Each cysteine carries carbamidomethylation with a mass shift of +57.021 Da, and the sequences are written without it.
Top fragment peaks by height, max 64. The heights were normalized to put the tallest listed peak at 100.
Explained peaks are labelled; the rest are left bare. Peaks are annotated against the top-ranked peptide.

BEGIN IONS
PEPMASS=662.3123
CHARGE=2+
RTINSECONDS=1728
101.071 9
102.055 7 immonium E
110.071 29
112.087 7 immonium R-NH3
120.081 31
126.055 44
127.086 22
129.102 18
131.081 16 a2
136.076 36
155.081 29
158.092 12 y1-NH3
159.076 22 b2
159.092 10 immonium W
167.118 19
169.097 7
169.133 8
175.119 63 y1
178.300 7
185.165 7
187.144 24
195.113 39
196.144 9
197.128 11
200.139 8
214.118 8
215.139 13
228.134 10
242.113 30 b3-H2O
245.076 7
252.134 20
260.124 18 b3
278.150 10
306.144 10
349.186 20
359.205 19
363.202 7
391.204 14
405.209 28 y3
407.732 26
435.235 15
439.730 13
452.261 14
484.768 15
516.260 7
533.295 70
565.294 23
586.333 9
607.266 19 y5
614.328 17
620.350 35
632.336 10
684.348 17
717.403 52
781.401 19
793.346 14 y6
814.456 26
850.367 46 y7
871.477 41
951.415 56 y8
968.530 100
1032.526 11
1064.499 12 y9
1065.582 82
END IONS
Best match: SATLTGWSDTER
Certainty: high
Modifications: none
Chemical formula: C55H86N16O22
Error: -0.2 ppm
Bond coverage: 8 of 11
Taxon: Scylla paramamosain
Precursor neutral mass: 1322.610 Da
Residues the ladder does not order: S1-A2, S8-D9, T10-E11

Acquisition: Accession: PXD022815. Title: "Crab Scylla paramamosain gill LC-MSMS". Sample source (organism): Scylla paramamosain. Enzyme used for proteolysis: trypsin. For these measurements the instrument was Orbitrap Fusion Lumos and fragmentation was done by HCD.